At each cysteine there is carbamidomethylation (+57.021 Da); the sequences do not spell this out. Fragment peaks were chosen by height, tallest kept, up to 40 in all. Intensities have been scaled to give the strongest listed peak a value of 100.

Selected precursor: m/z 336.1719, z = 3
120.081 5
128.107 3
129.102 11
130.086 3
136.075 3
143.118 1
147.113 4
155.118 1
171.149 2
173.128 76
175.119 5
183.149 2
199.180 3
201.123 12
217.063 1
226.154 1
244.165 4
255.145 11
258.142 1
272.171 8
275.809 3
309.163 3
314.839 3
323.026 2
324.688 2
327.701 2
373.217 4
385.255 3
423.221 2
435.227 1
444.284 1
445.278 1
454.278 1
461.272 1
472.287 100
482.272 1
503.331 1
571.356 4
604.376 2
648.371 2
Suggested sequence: M[+15.9949]NPPKFEK (highly likely)
Modified residues: oxidation on M1 | Molecular formula: C45H71N11O13S | Bond coverage: 4 of 7
Annotated peaks:
129.102: y1-H2O
120.081: imm. F
147.113: y1
373.217: y6++
130.086: y1-NH3
314.839: p-CH4SO+++
423.221: y3
648.371: y5
324.688: y5++
258.142: y2-H2O

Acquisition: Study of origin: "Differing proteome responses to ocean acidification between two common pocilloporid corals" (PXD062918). Sample organism: Stylophora pistillata. Conditions of this sample: material: whole body tissue; treatment: seawater pCO2 ~480 ppm (control); time: 62 days; medium: seawater at 28 C; method: Q Exactive HF, label-free. The proteins were cleaved with trypsin. The experiment used HCD for fragmentation.